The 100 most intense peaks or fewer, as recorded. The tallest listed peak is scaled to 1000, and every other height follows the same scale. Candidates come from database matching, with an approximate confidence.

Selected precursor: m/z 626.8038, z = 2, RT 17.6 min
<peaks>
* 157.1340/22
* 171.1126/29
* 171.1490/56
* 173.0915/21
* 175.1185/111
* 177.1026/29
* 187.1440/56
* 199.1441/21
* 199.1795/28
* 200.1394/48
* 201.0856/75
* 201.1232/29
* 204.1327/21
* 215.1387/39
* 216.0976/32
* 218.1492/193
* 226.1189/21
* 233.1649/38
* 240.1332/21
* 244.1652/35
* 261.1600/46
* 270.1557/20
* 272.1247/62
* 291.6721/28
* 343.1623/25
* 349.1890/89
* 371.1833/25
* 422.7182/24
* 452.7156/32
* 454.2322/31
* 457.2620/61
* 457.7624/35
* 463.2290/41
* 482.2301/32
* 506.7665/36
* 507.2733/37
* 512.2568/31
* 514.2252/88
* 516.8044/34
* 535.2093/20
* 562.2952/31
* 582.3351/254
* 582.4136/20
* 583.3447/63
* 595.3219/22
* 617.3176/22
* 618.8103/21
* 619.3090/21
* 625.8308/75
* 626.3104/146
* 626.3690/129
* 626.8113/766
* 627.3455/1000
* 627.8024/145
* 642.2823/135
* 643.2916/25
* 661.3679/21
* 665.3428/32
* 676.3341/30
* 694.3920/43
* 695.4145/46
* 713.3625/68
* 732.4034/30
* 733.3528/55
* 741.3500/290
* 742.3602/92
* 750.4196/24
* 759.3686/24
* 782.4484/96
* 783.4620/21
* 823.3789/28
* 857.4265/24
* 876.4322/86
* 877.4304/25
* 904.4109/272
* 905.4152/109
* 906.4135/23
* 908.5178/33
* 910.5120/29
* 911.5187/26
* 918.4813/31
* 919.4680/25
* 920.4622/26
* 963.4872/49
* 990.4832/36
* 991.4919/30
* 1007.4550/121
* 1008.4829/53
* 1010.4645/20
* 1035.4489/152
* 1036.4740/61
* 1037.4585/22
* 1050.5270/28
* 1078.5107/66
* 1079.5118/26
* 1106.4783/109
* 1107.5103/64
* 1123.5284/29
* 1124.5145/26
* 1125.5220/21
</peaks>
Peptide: (ac)-AREENVYMAK [high]
Modifications: acetylation on the N-terminus; Molecular formula: C53H85N15O18S; Calculated monoisotopic mass: 1251.5918 Da; Intensity explained: 26%; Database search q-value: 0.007; Observed mass: 1251.593 Da
Annotated peaks: y2-H2O = 200.14, y2-NH3 = 201.12, y2 = 218.15, b2 = 270.16, int. ENV = 343.16, y3 = 349.19, b6^2+ = 371.18, b7^2+ = 452.72, y4 = 512.26, b5 = 642.28, b5 iso1 = 643.29, b6 = 741.35, b6 iso1 = 742.36, b7 = 904.41, b7 iso1 = 905.42, b7 iso2 = 906.41, a8 = 1007.46, b8 = 1035.45, b9 = 1106.48

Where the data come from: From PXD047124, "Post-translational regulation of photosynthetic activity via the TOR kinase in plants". The specimen is from Nicotiana benthamiana. Experimental condition: material: leaf. Proteolytic enzyme: trypsin. The fragmentation method was HCD, and the measurements were made on Q Exactive.